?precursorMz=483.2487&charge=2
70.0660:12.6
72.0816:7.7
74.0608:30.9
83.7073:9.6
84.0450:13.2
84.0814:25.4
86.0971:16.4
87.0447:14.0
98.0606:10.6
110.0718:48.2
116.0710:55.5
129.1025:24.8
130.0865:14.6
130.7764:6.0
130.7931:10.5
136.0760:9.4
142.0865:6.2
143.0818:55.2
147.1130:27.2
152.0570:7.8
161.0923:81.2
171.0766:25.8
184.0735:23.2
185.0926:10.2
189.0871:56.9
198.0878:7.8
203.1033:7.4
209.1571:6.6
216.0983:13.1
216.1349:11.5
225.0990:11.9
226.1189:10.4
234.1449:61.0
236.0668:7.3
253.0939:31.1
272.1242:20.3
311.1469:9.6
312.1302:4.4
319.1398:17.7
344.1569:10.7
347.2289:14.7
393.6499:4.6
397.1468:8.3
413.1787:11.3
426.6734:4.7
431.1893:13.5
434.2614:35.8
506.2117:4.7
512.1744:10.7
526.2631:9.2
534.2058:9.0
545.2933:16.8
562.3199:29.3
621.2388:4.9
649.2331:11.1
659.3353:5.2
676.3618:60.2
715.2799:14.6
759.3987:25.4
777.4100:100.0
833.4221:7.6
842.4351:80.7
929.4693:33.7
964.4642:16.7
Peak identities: 147.1130 y1; 234.1449 y2; 347.2289 y3; 434.2614 y4; 562.3199 y5; 676.3618 y6; 777.4100 y7; 189.0871 b2; 129.1025 y1-H2O; 130.0865 y1-NH3; 216.1349 y2-H2O; 545.2933 y5-NH3; 659.3353 y6-NH3; 759.3987 y7-H2O; 171.0766 b2-H2O; 272.1242 b3-H2O; 161.0923 a2; 185.0926 internal-TT-H2O; 198.0878 internal-TN-H2O; 203.1033 internal-TT; 216.0983 internal-TN; 344.1569 internal-TNQ; 431.1893 internal-TNQS; 74.0608 imm. T; 84.0450 imm. Q-NH3; 84.0814 imm. K-NH3; 86.0971 imm. L/I
First choice: STTNQSISK
Conf.: 99%
Elemental formula: C38H68N12O17
Theoretical neutral mass: 964.4825 Da
Precursor error: +0.3 ppm
Share of listed intensity explained: 56%
Species: Homo sapiens
Precursor neutral mass: 964.483 Da
Order taken from the database: S1-T2

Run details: This one is from Homo sapiens. Take into account that no protease digestion was applied to these peptides. Mass spectrometer: Q Exactive HF.